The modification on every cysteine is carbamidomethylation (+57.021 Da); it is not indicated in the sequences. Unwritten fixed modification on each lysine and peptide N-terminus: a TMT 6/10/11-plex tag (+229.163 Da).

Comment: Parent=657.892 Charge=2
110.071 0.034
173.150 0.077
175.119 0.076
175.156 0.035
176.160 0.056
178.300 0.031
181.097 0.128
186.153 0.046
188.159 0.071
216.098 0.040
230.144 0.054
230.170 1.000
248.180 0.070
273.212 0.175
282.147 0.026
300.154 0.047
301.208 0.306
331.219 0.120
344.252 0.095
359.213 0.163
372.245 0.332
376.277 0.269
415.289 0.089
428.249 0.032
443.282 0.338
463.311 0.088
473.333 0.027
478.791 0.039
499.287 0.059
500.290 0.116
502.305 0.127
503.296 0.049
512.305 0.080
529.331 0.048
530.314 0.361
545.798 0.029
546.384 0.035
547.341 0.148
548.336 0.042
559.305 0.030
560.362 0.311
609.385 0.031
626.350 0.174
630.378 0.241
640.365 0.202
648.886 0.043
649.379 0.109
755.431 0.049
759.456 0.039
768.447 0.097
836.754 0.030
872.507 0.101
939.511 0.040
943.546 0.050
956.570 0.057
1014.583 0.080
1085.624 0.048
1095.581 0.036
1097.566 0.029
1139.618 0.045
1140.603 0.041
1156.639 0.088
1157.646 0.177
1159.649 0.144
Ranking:
* AAASQPPSK (very strong)
Chemical formula: C52[13C]8H101N13[15N]2O17
Explained intensity: 59%
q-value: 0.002
Specificity: one end was not made by the enzyme
Order taken from the database: Q5-P6
Peak labels:
230.170,intact tag
530.314,b4
443.282,b3
372.245,b2
560.362,y3
301.208,b1
376.277,y1
640.365,b5-H2O
273.212,a1
649.379,parent-NH3 2+
872.507,y6
768.447,y5-NH3
344.252,a2
415.289,a3
463.311,y2
1014.583,y8
512.305,b4-H2O
943.546,y7
755.431,b6
648.886,parent-H2O 2+
939.511,b8
216.098,SQ internal
282.147,PPS internal

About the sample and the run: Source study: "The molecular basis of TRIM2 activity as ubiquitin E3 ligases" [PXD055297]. The study's record names Homo sapiens and Mus musculus. The proteins were cleaved with trypsin. These are HCD spectra.